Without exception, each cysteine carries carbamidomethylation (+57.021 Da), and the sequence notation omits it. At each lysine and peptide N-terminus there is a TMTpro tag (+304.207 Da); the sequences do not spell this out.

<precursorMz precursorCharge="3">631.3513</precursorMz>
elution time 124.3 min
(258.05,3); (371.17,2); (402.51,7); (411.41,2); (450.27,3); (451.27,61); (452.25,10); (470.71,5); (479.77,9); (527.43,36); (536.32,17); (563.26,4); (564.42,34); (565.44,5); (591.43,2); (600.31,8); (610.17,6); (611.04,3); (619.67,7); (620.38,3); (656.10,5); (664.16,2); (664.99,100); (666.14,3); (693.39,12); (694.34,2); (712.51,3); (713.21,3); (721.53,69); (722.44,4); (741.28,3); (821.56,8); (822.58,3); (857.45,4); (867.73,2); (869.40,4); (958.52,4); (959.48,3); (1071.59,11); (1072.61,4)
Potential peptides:
1. SSACFTLQELK (prob. 0.99)
Calculated monoisotopic mass: 1891.0370 Da
Error: -2.6 ppm
Explained intensity: 83%
Backbone bonds with an ion: 6 of 10
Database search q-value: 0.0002
Order taken from the database: S1-F5
Explained peaks:
564.42: y2
693.39: y3
821.56: y4
411.41: y4(2+)
857.45: b5
958.52: b6
479.77: b6(2+)
1071.59: b7
536.32: b7(2+)
600.31: b8(2+)
664.99: b9(2+)
721.53: b10(2+)
527.43: b7-H2O(2+)
712.51: b10-H2O(2+)
451.27: y1 or a2
565.44: y2 isotope
694.34: y3 isotope
822.58: y4 isotope
959.48: b6 isotope
1072.61: b7 isotope

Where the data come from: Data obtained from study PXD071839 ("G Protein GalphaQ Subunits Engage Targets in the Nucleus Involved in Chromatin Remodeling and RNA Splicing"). The sample was prepared from Homo sapiens. The sample: strain: HEK293A; material: cells; extract: streptavidin pulldown of biotinylated proteins; multiplexed conditions: Galphaq(Q209L)-TurboID, Galphaq(wild type)-TurboID, TurboID-CaaX control. Digested with trypsin. Peptides were fragmented with CID and the spectra were recorded on Orbitrap Fusion. Expect fragment mass errors of up to 0.5 m/z.